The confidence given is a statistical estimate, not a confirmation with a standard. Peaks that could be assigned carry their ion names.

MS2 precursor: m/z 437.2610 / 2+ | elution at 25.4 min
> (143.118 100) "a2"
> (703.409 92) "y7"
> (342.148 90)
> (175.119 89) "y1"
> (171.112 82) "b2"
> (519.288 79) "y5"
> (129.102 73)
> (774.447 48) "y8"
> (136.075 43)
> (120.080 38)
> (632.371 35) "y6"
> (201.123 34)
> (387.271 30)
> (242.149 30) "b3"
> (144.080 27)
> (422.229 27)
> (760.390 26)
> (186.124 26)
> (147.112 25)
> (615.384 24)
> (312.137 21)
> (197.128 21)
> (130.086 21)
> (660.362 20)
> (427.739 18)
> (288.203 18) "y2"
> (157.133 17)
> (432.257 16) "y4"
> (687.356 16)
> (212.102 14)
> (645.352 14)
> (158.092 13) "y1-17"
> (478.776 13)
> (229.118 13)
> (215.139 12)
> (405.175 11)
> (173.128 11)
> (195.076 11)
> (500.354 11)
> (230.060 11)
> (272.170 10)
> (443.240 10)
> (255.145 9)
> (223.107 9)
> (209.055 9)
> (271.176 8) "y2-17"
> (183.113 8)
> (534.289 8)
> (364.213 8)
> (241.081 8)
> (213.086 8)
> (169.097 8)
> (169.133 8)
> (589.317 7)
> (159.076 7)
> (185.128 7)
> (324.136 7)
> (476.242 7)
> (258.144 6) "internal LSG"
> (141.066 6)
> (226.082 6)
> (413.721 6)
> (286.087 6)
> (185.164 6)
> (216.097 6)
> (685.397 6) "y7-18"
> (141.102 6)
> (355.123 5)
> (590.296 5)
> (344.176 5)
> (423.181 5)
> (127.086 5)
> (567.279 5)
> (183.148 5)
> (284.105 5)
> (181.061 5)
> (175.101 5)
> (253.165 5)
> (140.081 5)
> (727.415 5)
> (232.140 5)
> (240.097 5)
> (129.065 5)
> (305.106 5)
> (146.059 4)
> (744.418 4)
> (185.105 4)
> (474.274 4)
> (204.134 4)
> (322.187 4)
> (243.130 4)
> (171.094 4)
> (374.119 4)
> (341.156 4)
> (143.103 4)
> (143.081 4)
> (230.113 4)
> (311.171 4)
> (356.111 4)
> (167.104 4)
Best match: VAALSGSLR
ID confidence: 99%
Alternative assignments: none
Modified residues: none
Chemical formula: C37H68N12O12
Precursor mass error: -0.6 ppm
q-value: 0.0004
Observed mass: 872.507 Da
Order not fixed by the main ion series: G6-S7

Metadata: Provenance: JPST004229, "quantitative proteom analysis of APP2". Taxon: Arabidopsis thaliana. The study examines how Rubisco large subunit (RbcL) in Arabidopsis is processed at its N-terminus by chloroplast aminopeptidases (MetAP1C, AMPP2) and the acetyltransferase GNAT7. It asks how disrupting this pathway affects Rubisco assembly, stimulation and stability. This dataset is a quantitative proteome analysis related to AMPP2. Proteolysis: trypsin. Instrument and fragmentation method: Orbitrap Exploris 480, HCD.